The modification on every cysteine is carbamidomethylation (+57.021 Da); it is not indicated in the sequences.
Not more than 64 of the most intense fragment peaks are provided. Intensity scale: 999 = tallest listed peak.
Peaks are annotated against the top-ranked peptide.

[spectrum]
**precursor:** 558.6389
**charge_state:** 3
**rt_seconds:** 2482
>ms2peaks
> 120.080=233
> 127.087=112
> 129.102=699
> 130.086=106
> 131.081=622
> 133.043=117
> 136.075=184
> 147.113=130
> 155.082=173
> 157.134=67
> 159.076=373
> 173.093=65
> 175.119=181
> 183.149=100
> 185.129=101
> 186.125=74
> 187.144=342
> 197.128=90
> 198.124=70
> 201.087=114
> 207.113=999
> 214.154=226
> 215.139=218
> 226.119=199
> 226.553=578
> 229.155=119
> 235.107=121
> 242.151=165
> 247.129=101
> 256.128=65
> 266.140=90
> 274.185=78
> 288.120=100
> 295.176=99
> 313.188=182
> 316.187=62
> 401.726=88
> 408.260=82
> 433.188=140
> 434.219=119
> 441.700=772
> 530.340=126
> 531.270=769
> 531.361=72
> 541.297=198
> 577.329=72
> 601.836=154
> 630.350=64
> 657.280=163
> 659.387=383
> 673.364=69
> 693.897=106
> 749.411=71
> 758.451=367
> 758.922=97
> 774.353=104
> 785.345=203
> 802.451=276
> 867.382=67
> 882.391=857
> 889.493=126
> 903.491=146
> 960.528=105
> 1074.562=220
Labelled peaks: 147.113 is y1 +K | 530.340 is y4 +NLR | 659.387 is y5 +E | 758.451 is y6 +V | 889.493 is y7 +M | 960.528 is y8 +A | 1074.562 is y9 +N | 601.836 is y10++ +K | 693.897 is y12++ +AL | 159.076 is b2 +SA | 288.120 is b3 +E | 129.102 is y1-H2O | 130.086 is y1-NH3 | 749.411 is y13-H2O++ | 131.081 is a2
Sequence: SAEALKNAMVENLRK [99%]
Calculated monoisotopic mass: 1672.8930 Da | Precursor error: +1.1 ppm | Explained intensity: 28% | Bonds covered: 10 of 14 | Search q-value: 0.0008 | Protein: Glycoside hydrolase, end-alpha-1,4-polygalactosaminidase (Ferpe_0233, H9UA39) | Protein positions: 167-181 | Protein's organism: Fervidobacterium pennivorans

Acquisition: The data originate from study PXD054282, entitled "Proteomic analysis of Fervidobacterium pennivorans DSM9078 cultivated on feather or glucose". The material is from Fervidobacterium pennivorans DSM 9078. Recorded for this sample: strain: DSM 9078; genome: CP003260. enzyme=trypsin. MS used: Orbitrap Exploris 480.